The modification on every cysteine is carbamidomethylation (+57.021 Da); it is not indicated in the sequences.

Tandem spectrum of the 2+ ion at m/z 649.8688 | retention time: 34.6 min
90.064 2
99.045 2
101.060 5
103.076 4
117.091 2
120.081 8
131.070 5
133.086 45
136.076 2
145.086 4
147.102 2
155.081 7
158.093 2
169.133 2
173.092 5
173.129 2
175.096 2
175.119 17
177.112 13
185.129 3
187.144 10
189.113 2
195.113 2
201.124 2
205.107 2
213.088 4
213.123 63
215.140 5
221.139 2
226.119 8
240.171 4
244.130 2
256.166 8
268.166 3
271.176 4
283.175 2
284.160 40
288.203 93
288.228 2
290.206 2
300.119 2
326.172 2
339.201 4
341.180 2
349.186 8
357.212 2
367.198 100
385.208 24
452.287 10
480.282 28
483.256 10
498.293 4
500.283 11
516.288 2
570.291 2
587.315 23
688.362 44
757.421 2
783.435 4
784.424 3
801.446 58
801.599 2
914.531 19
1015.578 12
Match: [Formyl]-IAATILTSPDLR (90%)
Mods: formylation on the N-terminus; Monoisotopic mass: 1297.7242 Da; Precursor mass error: -0.9 ppm; Bond coverage: 9 of 11; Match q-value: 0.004; Source protein: Aspartate aminotransferase, mitochondrial (Got2, P05202); Position in protein: 326-337; Taxon: Mus musculus
Interpreted peaks: y1 at 175.119, y2 at 288.203, y4 at 500.283, y5 at 587.315, y6 at 688.362, y7 at 801.446, y8 at 914.531, y9 at 1015.578, b2 at 213.123, b3 at 284.160, b4 at 385.208, b5 at 498.293, y1-NH3 at 158.093, y2-NH3 at 271.176, y4-NH3 at 483.256, y5-NH3 at 570.291, y7-H2O at 783.435, y7-NH3 at 784.424, b2-H2O at 195.113, b4-H2O at 367.198, b5-H2O at 480.282, a2 at 185.129, a3 at 256.166, a4 at 357.212, AT-H2O internal at 155.081, AT internal at 173.092, TI-CO internal at 187.144, PD internal at 213.088, TI internal at 215.140, AAT-H2O internal at 226.119, AAT internal at 244.130, SPD internal at 300.119, PDL internal at 326.172

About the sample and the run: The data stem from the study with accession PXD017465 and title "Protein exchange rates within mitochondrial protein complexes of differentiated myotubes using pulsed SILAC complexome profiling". organism=Mus musculus. Sample details: strain: C2C12; material: differentiated myotubes, mitochondrial fraction; treatment: pulsed SILAC heavy arginine and lysine; time: 7 hours labelling. Digestion of the proteins employed trypsin. Which instrument and fragmentation? Q Exactive and HCD.